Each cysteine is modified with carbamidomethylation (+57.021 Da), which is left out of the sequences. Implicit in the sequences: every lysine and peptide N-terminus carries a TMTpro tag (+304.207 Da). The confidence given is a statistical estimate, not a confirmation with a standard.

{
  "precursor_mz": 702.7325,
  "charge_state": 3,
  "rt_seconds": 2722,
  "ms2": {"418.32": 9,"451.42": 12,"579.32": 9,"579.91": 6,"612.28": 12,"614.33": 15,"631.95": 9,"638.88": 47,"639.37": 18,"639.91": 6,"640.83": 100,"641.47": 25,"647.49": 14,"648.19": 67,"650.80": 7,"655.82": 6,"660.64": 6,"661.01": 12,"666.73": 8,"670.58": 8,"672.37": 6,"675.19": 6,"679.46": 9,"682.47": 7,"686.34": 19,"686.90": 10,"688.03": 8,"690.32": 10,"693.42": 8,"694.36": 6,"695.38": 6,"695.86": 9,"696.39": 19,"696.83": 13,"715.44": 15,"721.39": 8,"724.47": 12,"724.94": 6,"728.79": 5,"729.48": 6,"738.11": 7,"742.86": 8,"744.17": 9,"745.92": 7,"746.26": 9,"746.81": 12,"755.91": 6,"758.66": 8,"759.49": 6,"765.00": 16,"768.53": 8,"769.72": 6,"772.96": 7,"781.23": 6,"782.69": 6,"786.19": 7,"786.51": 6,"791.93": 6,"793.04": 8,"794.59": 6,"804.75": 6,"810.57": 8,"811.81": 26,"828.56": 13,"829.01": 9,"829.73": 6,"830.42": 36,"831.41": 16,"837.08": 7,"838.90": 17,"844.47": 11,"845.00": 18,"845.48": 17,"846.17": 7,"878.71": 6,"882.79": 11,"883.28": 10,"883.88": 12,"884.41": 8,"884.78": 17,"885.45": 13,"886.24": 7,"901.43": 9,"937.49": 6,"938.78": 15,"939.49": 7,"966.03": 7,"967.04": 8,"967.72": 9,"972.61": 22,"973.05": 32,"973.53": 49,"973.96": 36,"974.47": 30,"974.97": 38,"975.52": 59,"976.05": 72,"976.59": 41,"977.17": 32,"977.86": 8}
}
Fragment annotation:
638.88	y5 2+
830.42	b4
696.39	b6 2+ or y6 2+
845.00	y8 2+
765.00	y7 2+
831.41	b4 isotope
614.33	y2
715.44	y3 or b3
828.56	b8 2+
451.42	y1
746.81	b7 2+
844.47	y4
418.32	b1
631.95	b5 2+
Leading candidate: LCHDKETYK (prob. 90%)
Monoisotopic mass: 2105.1761 Da
Mass error: -0.2 ppm
Share of listed intensity explained: 17%
Bonds covered: 6 of 8
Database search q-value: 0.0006
Precursor neutral mass: 2105.176 Da
Order not fixed by the main ion series: H3-D4, E6-T7

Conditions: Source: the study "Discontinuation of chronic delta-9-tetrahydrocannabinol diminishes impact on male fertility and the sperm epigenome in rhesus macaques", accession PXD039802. The origin of the sample is Macaca mulatta. Conditions of this sample: run type: fraction series; material: seminal fluid; mixed conditions: pre-THC, moderate THC, heavy THC and post-discontinuation samples plus pooled reference. Digest: trypsin. The instrument was Orbitrap Fusion. Fragment tolerance: 0.5 m/z.